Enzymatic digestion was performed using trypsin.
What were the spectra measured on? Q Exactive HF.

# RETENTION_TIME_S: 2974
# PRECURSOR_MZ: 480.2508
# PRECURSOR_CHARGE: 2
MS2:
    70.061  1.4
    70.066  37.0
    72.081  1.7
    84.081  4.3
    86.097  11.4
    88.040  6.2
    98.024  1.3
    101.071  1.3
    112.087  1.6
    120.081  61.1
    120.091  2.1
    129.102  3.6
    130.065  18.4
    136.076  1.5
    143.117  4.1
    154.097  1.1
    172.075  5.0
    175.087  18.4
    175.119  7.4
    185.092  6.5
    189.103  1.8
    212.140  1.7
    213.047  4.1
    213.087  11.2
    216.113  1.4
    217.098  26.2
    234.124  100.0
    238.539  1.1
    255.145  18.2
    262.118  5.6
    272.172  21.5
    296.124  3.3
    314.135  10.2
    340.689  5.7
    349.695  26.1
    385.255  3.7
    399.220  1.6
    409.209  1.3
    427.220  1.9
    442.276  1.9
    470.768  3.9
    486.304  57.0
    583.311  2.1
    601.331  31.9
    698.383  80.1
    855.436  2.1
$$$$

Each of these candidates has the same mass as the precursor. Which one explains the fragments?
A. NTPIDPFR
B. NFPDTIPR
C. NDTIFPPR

Option: B; peptide: NFPDTIPR.

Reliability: confident, 99%
Matched peaks: {"234.124": "a_2", "698.383": "y_6", "120.081": "imm F", "486.304": "y_4", "70.066": "imm P", "601.331": "y_5", "349.695": "y_6++", "272.172": "y_2", "255.145": "y_2-NH3", "86.097": "imm L/I", "213.087": "int(PD)", "314.135": "int(PDT)", "175.119": "y_1", "185.092": "int(PD-CO)", "88.040": "imm D", "340.689": "y_6-H2O++", "262.118": "b_2", "385.255": "y_3", "296.124": "int(PDT-H2O)", "427.220": "int(PDTI)", "112.087": "imm R-NH3"}